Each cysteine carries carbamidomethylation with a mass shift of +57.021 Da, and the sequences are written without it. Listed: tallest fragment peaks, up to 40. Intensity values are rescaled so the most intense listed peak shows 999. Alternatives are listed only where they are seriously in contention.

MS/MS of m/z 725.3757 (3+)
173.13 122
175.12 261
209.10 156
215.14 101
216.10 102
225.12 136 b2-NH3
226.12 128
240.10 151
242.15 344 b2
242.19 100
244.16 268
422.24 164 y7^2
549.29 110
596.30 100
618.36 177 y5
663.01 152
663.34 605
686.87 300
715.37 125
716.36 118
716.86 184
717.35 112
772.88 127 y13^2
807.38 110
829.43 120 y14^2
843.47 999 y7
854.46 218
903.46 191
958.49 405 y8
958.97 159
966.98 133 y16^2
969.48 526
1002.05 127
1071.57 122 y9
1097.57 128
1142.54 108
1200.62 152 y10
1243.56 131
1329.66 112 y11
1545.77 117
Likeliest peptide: IQQFLSQEELDPQSVERK
Reliability: firm, 99%
Modified residues: none | Elemental formula: C94H152N26O33 | Monoisotopic mass: 2173.1015 Da | Precursor error: +1.7 ppm | Matched intensity: 37% | Protein: ATP-binding cassette sub-family C member 3 (ABCC3, O15438) | Protein positions: 602-619 | Species: Homo sapiens | Residues the ladder does not order: I1-Q2, Q3-F4, S6-Q7, P12-Q13, S14-K18

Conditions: The sample is from Homo sapiens. Recorded for this sample: material: extracellular vesicles from monocyte-derived macrophages. Proteolysis was carried out with trypsin. Which fragmentation method? HCD.